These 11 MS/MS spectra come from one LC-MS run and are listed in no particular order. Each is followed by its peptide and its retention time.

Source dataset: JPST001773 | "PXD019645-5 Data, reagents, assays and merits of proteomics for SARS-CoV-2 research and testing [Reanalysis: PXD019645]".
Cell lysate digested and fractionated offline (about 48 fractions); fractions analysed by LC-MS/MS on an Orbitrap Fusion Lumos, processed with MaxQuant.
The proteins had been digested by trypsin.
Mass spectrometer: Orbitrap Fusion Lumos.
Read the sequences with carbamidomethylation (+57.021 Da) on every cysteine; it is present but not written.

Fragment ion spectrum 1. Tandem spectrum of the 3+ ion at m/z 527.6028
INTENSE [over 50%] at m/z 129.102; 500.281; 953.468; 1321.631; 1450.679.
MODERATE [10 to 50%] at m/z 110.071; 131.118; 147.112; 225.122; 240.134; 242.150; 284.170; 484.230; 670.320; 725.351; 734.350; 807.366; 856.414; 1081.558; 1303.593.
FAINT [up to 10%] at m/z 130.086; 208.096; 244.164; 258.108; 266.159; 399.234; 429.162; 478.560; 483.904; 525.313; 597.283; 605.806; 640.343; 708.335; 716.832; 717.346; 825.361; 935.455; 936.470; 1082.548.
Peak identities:
imm(H)	110.071
y1-H2O	129.102
y1-NH3	130.086
y1	147.112
b2-NH3	225.122
b2	242.150
int. QE	258.108
y2-H2O	266.159
y2	284.170
int. PSED	429.162
y4	525.313
y10-NH3++	597.283
y10++	605.806
y5	640.343
y11++	670.320
y12-H2O++	725.351
y12++	734.350
y7	856.414
y8-H2O	935.455
y8	953.468
y9	1081.558
y11-H2O	1321.631
y12-NH3	1450.679
Proposed peptides:
#1 LQEEKPSEDQIHK (prob. 99%)
RT: 3.3 min

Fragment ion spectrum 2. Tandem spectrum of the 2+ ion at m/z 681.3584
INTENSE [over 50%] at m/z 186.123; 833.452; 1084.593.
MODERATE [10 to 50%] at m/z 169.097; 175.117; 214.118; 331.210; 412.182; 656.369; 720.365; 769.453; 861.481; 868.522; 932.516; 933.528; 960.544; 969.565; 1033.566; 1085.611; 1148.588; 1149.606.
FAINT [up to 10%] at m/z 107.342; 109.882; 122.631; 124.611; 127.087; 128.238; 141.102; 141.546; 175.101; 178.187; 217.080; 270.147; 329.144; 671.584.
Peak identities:
y1	175.117
a2	186.123
b2	214.118
int. DT	217.080
b3	329.144
y3	331.210
b4-H2O	412.182
y6-CH4SO	656.369
y6	720.365
y7-CH4SO	769.453
y7	833.452
y8-CH4SO	868.522
y8	932.516
y9-CH4SO	969.565
y9	1033.566
y10-CH4SO	1084.593
y10	1148.588
Proposed peptides:
#1 NVDTVLM[Oxidation]ELGVR (prob. 99%)
RT: 14.3 min

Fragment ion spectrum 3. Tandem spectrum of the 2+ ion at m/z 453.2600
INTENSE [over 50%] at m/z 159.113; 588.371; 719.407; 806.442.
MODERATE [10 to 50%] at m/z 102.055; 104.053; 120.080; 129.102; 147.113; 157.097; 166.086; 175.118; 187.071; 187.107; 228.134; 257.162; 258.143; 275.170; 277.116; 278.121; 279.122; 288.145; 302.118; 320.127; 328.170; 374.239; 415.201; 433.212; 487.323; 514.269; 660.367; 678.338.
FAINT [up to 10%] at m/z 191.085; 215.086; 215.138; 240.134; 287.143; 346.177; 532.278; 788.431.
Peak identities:
imm(M)	104.053
y1-H2O	129.102
y1	147.113
int. TL	215.138
int. VQ	228.134
y2-H2O	257.162
y2-NH3	258.143
y2	275.170
int. AM[Oxidation]T-H2O	302.118
int. AM[Oxidation]T	320.127
y3	374.239
int. AM[Oxidation]TL	433.212
y4	487.323
b5-H2O	514.269
b5	532.278
y5	588.371
y7-H2O	788.431
y7	806.442
Proposed peptides:
#1 VAM[Oxidation]TLVQK (prob. 99%)
RT: 7.3 min

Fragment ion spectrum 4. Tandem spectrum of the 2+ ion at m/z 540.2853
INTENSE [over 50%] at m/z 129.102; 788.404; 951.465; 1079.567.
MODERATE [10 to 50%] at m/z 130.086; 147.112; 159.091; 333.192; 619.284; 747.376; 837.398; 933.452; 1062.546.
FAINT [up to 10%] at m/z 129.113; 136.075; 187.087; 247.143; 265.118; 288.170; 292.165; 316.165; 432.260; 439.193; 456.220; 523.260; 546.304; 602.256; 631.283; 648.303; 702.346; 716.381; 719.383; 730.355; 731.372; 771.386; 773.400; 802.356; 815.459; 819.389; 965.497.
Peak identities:
y1-H2O	129.102
y1-NH3	130.086
imm(Y)	136.075
y1	147.112
imm(W)	159.091
b2	292.165
y2-NH3	316.165
y2	333.192
y3	432.260
y4	546.304
b6-NH3	631.283
b6	648.303
a7	719.383
b7-NH3	730.355
b7	747.376
y7	788.404
b8	933.452
y8	951.465
precursor	1079.567
Proposed peptides:
#1 KYGNANVWK (prob. 99%)
RT: 4.2 min

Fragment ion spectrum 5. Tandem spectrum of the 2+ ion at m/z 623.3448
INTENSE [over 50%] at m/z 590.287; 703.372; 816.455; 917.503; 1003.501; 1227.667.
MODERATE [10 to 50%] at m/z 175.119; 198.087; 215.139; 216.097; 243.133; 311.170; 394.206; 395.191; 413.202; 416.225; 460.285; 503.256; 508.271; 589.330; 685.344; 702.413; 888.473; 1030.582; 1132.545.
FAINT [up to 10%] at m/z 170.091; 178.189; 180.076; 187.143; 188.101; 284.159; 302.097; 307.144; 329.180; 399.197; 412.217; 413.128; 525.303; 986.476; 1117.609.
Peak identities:
y1	175.119
int. IT-CO	187.143
a2	188.101
b2-H2O	198.087
int. IT	215.139
b2	216.097
b3-H2O	311.170
b3	329.180
y4-NH3	399.197
b4-H2O	412.217
b4-NH3	413.202
y4	416.225
y5	503.256
b5-H2O	525.303
y6	590.287
y7	703.372
y8	816.455
y9	917.503
y10	1030.582
y11	1117.609
Proposed peptides:
#1 QSITLISSPSGR (prob. 99%)
RT: 8.9 min

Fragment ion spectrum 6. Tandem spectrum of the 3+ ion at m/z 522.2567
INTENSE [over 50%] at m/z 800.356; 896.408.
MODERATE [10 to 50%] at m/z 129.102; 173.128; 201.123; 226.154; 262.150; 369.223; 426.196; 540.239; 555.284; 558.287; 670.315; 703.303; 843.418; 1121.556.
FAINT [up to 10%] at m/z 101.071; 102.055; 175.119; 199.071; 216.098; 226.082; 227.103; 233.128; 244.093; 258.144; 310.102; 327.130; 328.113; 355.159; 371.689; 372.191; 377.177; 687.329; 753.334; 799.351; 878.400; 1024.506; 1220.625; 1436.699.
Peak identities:
a1	101.071
imm(E)	102.055
y1	175.119
b2-NH3	199.071
b2	216.098
int. PK	226.154
int. PE	227.103
b3-H2O	327.130
b3-NH3	328.113
y3	369.223
b4-H2O	426.196
y5	555.284
y6	670.315
y7	799.351
y8-H2O	878.400
y8	896.408
y9	1024.506
y10	1121.556
y11	1220.625
y13	1436.699
Proposed peptides:
#1 QSEVPKPEDGEPPR (prob. 99%)
RT: 4.6 min

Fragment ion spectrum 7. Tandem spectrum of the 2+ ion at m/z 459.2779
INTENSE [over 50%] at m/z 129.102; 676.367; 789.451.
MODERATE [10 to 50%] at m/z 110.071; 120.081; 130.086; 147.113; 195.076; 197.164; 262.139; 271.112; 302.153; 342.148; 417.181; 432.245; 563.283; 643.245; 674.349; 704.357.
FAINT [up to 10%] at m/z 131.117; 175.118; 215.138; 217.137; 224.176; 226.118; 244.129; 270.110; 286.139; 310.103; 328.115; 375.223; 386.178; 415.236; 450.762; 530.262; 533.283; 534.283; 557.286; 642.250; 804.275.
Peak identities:
y1-H2O	129.102
y1-NH3	130.086
y1	147.113
b2-H2O	224.176
y2-H2O	244.129
y2	262.139
int. GLD	286.139
int. IMG	302.153
y3	375.223
int. IIMG	415.236
int. MGLD	417.181
y4	432.245
precursor-NH3++	450.762
y5	563.283
y6	676.367
y7	789.451
Proposed peptides:
#1 KIIMGLDK (prob. 99%)
RT: 6.3 min

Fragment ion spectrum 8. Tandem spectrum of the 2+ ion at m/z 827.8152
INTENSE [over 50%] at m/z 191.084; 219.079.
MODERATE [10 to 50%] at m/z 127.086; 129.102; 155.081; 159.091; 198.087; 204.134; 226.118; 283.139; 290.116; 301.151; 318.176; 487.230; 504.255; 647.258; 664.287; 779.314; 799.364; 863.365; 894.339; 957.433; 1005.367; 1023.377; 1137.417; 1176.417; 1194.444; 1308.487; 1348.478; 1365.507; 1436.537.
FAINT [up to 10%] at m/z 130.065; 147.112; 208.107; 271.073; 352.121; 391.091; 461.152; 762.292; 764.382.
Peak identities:
y1-H2O	129.102
y1	147.112
b2-CH4SO	155.081
imm(W)	159.091
a2	191.084
y2	204.134
b2	219.079
b3-CH4SO	226.118
b4-CH4SO	283.139
b3	290.116
y3-NH3	301.151
y3	318.176
int. DDC	391.091
y4-NH3	487.230
y4	504.255
y5-NH3	647.258
y5	664.287
y6-NH3	762.292
y6	779.314
y7	894.339
y8-H2O	1005.367
y8	1023.377
y9	1137.417
y10	1194.444
y11	1308.487
y12-NH3	1348.478
y12	1365.507
y13	1436.537
Proposed peptides:
#1 M[Oxidation]AAGNGNEDDCWNGK (prob. 99%)
RT: 4.4 min

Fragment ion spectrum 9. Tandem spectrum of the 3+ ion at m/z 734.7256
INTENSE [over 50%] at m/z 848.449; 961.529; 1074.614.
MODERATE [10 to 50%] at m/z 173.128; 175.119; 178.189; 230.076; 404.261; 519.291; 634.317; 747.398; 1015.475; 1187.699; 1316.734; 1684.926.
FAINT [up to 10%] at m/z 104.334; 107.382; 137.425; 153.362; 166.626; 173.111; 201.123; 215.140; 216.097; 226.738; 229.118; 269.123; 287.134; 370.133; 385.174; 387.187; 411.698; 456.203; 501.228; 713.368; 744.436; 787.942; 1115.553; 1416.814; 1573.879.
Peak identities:
a2	173.128
y1	175.119
b2	201.123
int. LT	215.140
int. QS	216.097
int. VE	229.118
int. DN	230.076
int. AQS-H2O	269.123
int. AQS	287.134
int. SAVE	387.187
y3	404.261
b5	501.228
y4	519.291
y5	634.317
y6	747.398
y7	848.449
y8	961.529
b10	1015.475
y9	1074.614
y10	1187.699
y11	1316.734
y14	1573.879
y15-NH3	1684.926
Proposed peptides:
#1 LSDNAQSAVEILLTIDDTKR (prob. 99%)
RT: 14.8 min

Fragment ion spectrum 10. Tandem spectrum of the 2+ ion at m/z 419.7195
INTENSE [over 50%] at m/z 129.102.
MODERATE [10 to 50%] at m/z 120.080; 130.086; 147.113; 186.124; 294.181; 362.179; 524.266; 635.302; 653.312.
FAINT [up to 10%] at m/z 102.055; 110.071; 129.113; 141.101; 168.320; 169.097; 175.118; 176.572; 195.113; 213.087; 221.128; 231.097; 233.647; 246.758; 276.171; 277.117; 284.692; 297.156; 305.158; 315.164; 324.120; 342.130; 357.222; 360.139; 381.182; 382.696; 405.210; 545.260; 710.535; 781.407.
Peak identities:
imm(E)	102.055
imm(F)	120.080
y1-H2O	129.102
y1-NH3	130.086
y1	147.113
b2-NH3	169.097
b2	186.124
int. ET-H2O	213.087
int. ET	231.097
y2-H2O	276.171
int. EF	277.117
y2	294.181
b3-H2O	297.156
b3	315.164
int. ETE-H2O	342.130
int. ETE	360.139
y6-NH3++	382.696
y3-H2O	405.210
y4	524.266
b5	545.260
y5-H2O	635.302
y5	653.312
y6	781.407
Proposed peptides:
#1 GKETEFK (prob. 99%)
RT: 2.3 min

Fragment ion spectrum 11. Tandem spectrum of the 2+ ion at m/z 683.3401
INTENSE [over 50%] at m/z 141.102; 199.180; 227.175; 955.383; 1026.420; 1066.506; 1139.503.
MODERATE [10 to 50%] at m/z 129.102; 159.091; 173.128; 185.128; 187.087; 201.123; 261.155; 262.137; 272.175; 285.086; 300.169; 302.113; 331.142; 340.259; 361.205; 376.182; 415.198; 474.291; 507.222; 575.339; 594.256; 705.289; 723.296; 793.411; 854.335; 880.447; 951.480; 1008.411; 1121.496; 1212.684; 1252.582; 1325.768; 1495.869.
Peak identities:
y1-H2O	129.102
imm(W)	159.091
y2	262.137
a2	272.175
b2	300.169
y3	361.205
b3	415.198
y4	474.291
y5	575.339
y7	793.411
y8	880.447
y9	951.480
y10	1066.506
y11	1252.582
Proposed peptides:
#1 IWDASSMTLVDK (prob. 99%)
RT: 11.9 min